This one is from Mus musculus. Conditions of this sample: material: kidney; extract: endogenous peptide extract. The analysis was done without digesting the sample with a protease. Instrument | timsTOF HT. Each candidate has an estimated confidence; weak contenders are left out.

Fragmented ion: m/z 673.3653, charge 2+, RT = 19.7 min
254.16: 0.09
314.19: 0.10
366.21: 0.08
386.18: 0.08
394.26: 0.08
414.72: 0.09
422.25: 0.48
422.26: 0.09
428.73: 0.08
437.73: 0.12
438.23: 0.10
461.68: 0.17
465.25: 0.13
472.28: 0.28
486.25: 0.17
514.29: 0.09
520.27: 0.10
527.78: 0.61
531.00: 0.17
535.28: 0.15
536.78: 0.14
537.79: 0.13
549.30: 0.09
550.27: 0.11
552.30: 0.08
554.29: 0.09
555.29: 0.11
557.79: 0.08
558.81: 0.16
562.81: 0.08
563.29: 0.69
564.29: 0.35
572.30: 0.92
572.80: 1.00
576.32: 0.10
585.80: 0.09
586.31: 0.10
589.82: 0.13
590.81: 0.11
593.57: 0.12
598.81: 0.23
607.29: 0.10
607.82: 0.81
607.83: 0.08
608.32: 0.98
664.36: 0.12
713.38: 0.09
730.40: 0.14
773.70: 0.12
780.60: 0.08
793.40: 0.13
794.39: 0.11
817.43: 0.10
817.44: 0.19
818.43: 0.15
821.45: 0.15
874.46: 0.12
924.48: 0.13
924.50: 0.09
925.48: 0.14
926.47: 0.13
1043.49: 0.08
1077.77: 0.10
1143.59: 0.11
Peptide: RPPAPGPGSGPTAAL (prob. 0.99)
Molecular formula: C59H96N18O18 | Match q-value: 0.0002 | Order not fixed by the main ion series: R1-P2, P3-A4, P5-G6, P7-G8
Fragment annotation:
b2: 254.16
a4: 394.26
b4: 422.25
b10-H2O++: 428.73
b10++: 437.73
y5: 472.28
b11++: 486.25
b12-H2O++: 527.78
b12++: 536.78
b13-H2O++: 563.29
b13++: 572.30
b13++ isotope: 572.80
b6: 576.32
b14-H2O++: 598.81
b14++: 607.82
b14++ isotope: 608.32
precursor-H2O++: 664.36
b8-NH3: 713.38
b8: 730.40
b9: 817.43
b10: 874.46
y11: 924.48
y11 isotope: 925.48
b13: 1143.59